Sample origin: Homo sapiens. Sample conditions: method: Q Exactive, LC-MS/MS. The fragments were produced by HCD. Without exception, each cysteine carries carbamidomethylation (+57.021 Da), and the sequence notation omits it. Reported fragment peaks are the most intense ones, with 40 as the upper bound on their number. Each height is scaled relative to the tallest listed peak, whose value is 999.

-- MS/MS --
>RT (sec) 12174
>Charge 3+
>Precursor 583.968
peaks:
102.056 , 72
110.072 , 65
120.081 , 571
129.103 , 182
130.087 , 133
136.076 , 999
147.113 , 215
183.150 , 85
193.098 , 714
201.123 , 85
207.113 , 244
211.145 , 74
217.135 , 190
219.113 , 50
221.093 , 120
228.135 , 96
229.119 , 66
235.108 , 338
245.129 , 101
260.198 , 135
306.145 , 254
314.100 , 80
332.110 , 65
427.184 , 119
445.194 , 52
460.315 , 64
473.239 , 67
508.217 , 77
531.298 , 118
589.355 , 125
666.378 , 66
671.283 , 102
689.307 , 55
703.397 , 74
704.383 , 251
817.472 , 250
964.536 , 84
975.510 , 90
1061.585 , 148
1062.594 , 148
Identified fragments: 147.113 -> y1 +K, 260.198 -> y2 +I, 460.315 -> y4 +SI, 589.355 -> y5 +E, 704.383 -> y6 +D, 817.472 -> y7 +L, 964.536 -> y8 +F, 1061.585 -> y9 +P, 531.298 -> y9(2+), 221.093 -> b2 +GY, 689.307 -> b6, 129.103 -> y1-H2O, 130.087 -> y1-NH3, 508.217 -> b5-H2O, 671.283 -> b6-H2O, 193.098 -> a2, 201.123 -> SI internal, 207.113 -> SF-CO internal, 217.135 -> PF-CO internal, 219.113 -> FA internal, 229.119 -> LD internal, 235.108 -> SF internal, 245.129 -> PF internal, 306.145 -> SFA internal, 314.100 -> DES-H2O internal, 332.110 -> DES internal, 445.194 -> LDES internal, 473.239 -> PFLD internal, 102.056 -> E immonium, 120.081 -> F immonium, 136.076 -> Y immonium, 1062.594 -> y9+i
Likeliest peptide: GYSFAYPFLDESIIK, confident, 99%
PTMs: none; Calculated monoisotopic mass: 1748.8661 Da; Species: Homo sapiens; Precursor neutral mass: 1748.882 Da